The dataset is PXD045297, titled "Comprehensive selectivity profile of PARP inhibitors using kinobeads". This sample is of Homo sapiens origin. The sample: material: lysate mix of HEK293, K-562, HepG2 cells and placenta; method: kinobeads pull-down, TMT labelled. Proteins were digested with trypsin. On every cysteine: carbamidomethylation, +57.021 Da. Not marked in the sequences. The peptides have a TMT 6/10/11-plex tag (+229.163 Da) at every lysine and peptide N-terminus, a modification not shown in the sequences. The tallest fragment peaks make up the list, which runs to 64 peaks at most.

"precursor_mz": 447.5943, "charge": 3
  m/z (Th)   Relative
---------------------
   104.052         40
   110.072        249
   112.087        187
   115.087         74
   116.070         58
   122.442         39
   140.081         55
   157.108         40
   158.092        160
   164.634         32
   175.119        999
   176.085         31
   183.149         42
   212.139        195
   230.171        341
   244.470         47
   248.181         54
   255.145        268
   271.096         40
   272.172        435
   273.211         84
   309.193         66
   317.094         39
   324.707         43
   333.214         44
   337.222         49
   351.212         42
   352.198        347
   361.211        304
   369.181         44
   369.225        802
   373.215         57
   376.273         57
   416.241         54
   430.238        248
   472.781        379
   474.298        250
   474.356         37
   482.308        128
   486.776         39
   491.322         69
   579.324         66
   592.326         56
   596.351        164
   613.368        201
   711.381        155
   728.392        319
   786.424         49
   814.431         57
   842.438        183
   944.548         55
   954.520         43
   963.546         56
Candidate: MIRDNLPPR (0.99)
Mods: only the fixed ones; Calculated monoisotopic mass: 1339.7597 Da; Precursor error: +1.0 ppm; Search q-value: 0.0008; Protein match: Serine/threonine-protein kinase PAK 4 (PAK4, O96013); Precursor neutral mass: 1339.761 Da; Order not fixed by the main ion series: none
Labelled peaks: 175.119 (y1), 272.172 (y2), 369.225 (y3), 482.308 (y4), 596.351 (y5), 711.381 (y6), 361.211 (b1), 474.298 (b2), 373.215 (b4++), 430.238 (b5++), 486.776 (b6++), 157.108 (y1-H2O), 158.092 (y1-NH3), 255.145 (y2-NH3), 351.212 (y3-H2O), 352.198 (y3-NH3), 579.324 (y5-NH3), 963.546 (y8-NH3), 613.368 (b3-NH3), 728.392 (b4-NH3), 842.438 (b5-NH3), 333.214 (a1), 104.052 (imm. M), 112.087 (imm. R-NH3), 230.171 (whole tag)